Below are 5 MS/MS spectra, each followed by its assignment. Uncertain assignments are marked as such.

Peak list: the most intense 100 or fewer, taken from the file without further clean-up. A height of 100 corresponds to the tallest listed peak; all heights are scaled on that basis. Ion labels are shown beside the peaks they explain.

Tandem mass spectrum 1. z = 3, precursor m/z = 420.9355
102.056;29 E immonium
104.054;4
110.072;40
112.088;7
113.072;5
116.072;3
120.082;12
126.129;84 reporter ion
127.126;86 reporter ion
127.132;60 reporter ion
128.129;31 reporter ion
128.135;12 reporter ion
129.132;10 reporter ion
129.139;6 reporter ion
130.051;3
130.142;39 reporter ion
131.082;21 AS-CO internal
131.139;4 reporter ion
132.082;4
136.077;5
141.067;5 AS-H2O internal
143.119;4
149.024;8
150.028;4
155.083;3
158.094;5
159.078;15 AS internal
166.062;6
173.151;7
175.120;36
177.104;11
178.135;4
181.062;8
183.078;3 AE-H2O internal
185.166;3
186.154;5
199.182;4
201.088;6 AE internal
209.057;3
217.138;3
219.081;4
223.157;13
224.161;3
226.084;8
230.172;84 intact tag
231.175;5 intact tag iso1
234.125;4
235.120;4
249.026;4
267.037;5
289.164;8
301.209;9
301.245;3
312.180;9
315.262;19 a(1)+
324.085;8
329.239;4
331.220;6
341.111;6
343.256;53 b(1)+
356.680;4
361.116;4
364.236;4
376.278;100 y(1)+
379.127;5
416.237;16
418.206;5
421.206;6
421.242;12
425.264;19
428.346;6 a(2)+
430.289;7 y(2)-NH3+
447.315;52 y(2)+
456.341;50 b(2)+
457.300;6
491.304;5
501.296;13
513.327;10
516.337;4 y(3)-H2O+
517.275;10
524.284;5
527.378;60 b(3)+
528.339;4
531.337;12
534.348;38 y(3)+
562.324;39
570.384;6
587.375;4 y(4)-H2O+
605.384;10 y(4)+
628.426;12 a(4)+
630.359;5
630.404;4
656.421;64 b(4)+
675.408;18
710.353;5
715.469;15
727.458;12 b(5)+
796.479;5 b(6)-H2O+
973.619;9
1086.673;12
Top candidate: (+229.16)-IIAEASAK(+229.16)
Match probability: 0.99
Explained intensity: 64%
Cleavages seen: 7 of 7
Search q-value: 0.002
Neutral mass: 1259.785 Da

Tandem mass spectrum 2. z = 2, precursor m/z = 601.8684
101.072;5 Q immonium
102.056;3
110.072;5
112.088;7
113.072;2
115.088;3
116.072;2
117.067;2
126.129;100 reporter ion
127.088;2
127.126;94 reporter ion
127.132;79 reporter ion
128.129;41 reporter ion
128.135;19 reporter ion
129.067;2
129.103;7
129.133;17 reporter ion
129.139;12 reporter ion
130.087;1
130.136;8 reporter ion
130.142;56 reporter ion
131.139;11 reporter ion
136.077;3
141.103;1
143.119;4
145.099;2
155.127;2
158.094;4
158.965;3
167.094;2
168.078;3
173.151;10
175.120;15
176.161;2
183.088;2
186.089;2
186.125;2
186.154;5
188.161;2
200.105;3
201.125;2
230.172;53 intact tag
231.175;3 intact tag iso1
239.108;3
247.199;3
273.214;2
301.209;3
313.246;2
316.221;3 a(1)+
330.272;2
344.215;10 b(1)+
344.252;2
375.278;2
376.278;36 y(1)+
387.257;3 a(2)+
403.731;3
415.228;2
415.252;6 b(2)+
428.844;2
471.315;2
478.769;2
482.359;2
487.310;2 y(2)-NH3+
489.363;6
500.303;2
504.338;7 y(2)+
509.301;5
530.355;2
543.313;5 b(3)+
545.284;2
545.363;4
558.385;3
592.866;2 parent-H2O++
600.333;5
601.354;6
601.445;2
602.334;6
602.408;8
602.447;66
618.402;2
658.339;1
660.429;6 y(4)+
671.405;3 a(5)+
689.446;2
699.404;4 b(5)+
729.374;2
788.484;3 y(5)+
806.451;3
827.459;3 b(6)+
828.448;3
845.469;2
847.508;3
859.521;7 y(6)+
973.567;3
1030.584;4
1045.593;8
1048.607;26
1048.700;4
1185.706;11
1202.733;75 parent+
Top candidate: (+229.16)-NAQGVQK(+229.16)
Match probability: 0.65
Other candidates: anything else (prob. 0.35)
Neutral mass: 1201.722 Da

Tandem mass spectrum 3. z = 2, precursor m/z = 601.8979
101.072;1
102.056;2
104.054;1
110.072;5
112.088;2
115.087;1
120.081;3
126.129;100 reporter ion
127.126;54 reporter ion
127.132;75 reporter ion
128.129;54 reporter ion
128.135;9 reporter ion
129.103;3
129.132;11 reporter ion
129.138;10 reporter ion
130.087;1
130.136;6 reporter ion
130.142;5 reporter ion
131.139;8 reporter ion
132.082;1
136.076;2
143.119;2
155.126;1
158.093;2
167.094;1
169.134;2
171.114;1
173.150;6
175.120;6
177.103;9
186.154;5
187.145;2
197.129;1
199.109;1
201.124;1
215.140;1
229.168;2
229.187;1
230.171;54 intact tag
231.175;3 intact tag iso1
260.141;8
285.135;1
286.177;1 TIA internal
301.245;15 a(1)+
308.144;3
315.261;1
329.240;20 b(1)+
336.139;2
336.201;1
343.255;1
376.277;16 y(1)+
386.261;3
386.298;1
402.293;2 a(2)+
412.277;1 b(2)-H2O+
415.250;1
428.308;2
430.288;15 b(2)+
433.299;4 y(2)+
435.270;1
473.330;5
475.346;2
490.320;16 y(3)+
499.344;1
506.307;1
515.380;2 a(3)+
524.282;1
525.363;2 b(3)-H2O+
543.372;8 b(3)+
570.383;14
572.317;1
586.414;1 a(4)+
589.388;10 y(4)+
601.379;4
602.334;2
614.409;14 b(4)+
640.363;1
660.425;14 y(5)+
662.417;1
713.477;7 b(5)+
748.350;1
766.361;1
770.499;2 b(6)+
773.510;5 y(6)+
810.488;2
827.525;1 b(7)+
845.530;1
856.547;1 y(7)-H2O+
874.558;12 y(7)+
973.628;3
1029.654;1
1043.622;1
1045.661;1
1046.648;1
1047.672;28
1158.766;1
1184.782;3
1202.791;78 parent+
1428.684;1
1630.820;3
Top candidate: (+229.16)-VTIAVGGK(+229.16)
Match probability: 0.99
Explained intensity: 79%
Cleavages seen: 7 of 7
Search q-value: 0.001
Neutral mass: 1201.781 Da

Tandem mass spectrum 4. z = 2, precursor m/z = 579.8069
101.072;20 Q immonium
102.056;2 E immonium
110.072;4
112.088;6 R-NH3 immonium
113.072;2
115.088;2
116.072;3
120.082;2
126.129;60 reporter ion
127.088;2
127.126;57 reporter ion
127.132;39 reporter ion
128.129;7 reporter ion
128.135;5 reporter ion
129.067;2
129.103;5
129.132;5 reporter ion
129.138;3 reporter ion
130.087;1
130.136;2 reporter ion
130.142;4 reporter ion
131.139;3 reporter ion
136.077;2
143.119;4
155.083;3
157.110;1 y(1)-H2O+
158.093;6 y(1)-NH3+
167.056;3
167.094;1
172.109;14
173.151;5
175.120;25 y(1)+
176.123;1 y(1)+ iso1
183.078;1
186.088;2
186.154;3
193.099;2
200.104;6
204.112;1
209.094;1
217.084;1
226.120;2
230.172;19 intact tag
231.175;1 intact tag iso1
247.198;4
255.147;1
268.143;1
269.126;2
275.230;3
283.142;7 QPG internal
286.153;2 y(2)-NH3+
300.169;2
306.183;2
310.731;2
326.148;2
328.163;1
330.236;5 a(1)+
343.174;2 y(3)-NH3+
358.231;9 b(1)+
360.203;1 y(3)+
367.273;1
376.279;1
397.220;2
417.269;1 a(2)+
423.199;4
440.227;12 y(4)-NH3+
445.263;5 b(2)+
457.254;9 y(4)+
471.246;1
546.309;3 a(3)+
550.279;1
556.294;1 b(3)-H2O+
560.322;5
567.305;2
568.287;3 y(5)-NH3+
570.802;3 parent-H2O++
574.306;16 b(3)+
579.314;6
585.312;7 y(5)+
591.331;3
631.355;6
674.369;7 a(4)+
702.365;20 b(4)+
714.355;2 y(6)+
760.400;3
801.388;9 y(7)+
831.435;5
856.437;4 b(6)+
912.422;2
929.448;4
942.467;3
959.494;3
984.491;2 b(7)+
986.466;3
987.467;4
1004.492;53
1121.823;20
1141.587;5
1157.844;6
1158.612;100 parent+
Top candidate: (+229.16)-QSEQPGQR
Match probability: 0.98
Explained intensity: 68%
Cleavages seen: 7 of 7
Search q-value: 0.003
Neutral mass: 1157.599 Da

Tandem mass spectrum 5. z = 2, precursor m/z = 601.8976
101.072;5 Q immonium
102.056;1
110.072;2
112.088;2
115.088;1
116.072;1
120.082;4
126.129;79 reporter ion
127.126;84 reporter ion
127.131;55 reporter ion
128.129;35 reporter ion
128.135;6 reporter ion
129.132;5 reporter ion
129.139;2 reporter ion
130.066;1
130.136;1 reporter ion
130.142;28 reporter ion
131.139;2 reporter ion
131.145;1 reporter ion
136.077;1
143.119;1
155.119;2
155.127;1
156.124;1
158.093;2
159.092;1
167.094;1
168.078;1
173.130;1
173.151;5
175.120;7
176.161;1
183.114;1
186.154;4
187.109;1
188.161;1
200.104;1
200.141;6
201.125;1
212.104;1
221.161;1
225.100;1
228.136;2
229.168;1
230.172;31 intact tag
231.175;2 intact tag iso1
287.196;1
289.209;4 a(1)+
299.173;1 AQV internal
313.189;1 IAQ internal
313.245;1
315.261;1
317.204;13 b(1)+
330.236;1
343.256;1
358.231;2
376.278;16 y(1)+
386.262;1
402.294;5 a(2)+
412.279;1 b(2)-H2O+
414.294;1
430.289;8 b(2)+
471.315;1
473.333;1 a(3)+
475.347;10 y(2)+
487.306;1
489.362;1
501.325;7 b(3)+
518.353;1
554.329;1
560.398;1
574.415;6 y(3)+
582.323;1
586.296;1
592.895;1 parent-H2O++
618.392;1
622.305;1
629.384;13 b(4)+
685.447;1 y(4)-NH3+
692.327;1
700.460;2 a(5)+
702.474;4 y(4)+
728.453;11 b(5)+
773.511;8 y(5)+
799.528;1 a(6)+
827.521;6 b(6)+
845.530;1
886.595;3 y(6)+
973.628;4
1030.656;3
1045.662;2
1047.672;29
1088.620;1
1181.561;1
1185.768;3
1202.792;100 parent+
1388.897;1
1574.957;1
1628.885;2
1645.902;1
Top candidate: (+229.16)-SIAQVVK(+229.16)
Match probability: 0.95
Explained intensity: 82%
Cleavages seen: 6 of 6
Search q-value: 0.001
Neutral mass: 1201.781 Da

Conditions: Organism(s): Cupriavidus necator H16. The enzyme used for digestion was trypsin. Instrument = Q Exactive. Processing: isotope clusters collapsed and converted to charge 1; other peaks left as measured.